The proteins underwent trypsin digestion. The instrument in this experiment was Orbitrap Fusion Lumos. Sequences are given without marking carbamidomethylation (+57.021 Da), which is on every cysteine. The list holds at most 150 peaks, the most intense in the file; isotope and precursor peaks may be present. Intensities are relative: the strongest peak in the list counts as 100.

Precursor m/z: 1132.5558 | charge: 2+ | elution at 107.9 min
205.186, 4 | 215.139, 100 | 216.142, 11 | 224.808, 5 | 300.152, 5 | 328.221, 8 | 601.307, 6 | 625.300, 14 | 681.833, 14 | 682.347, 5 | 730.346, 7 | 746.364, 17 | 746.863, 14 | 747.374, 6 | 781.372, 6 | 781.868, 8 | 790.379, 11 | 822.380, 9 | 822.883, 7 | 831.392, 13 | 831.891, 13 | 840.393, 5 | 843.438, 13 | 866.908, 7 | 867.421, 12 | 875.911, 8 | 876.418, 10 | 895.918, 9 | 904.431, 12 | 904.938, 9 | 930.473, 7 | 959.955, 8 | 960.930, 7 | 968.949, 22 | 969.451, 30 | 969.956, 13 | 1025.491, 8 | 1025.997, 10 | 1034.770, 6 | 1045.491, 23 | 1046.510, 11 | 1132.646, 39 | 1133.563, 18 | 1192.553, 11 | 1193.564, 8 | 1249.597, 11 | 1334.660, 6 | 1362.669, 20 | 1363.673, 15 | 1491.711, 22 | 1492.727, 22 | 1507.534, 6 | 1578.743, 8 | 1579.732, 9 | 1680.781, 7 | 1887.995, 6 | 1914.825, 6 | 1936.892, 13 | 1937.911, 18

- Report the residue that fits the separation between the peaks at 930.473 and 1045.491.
  Delta = 115.018; match: aspartate (D) (residue mass 115.027).

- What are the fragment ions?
  m/z 215.139: y2
m/z 216.142: y2 M+1
m/z 328.221: y3
m/z 601.307: b5
m/z 625.300: b11^2+
m/z 681.833: b12^2+
m/z 730.346: b6
m/z 746.364: b13^2+
m/z 746.863: b13^2+ M+1
m/z 781.372: b14-NH3^2+
m/z 781.868: b14-NH3^2+ M+1
m/z 831.392: b15-H2O^2+
m/z 831.891: b15-H2O^2+ M+1
m/z 840.393: b15^2+
m/z 843.438: b7
m/z 866.908: b16-H2O^2+
m/z 867.421: b16-NH3^2+
m/z 875.911: b16^2+
m/z 876.418: b16^2+ M+1
m/z 895.918: b17-NH3^2+
m/z 904.431: b17^2+
m/z 904.938: b17^2+ M+1
m/z 930.473: b8
m/z 959.955: b18-H2O^2+
m/z 968.949: b18^2+
m/z 969.451: b18^2+ M+1
m/z 969.956: b18^2+ M+2
m/z 1025.491: b19^2+
m/z 1025.997: b19^2+ M+1
m/z 1045.491: b9
m/z 1192.553: b10
m/z 1193.564: b10 M+1
m/z 1249.597: b11
m/z 1334.660: y13
m/z 1362.669: b12
m/z 1363.673: b12 M+1
m/z 1491.711: b13
m/z 1492.727: b13 M+1
m/z 1578.743: b14
m/z 1936.892: b18
m/z 1937.911: b18 M+1

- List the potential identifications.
  KTFSHELSDFGLESTAGEIPV
How sure: 0.99
Close rivals: none found

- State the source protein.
  Protein disulfide-isomerase A3 (PDIA3, P30101), residues 305 to 325.

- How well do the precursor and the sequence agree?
  Error -1.7 ppm vs. calculated m/z 1132.5577.